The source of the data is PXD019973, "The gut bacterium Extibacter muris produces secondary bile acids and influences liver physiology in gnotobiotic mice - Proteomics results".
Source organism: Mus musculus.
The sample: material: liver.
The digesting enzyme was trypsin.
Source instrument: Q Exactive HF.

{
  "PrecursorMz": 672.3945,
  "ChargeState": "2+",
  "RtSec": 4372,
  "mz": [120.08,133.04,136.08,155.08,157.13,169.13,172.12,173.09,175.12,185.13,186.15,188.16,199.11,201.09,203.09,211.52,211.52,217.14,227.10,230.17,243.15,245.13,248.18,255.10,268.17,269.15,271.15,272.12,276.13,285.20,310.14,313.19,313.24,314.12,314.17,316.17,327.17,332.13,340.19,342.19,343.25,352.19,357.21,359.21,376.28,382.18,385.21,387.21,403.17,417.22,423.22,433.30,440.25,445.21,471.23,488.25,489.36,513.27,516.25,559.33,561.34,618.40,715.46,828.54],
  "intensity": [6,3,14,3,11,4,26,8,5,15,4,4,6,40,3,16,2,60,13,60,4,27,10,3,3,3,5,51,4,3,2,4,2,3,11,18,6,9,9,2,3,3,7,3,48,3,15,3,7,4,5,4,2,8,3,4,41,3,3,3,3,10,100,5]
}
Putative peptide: MIAEAIPELK[TMT6plex] (confidence 99%)
Mass error: +0.8 ppm; Intensity explained: 73%; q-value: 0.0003; Source protein: Malate dehydrogenase, mitochondrial (Mdh2, P08249); Position in protein: 315-324; Species: Mus musculus; Neutral mass: 1342.774 Da
Assigned peaks: 157.13 int(IA-CO); 173.09 int(AE-CO); 185.13 int(IA); 199.11 int(PE-CO); 201.09 int(AE); 217.14 a2; 227.10 int(PE); 230.17 whole tag; 245.13 b2; 272.12 int(AEA); 314.17 int(IAE); 316.17 b3; 340.19 int(IPE); 376.28 y1; 385.21 int(IAEA); 417.22 a4; 445.21 b4; 488.25 a5; 489.36 y2; 516.25 b5; 618.40 y3; 715.46 y4; 828.54 y5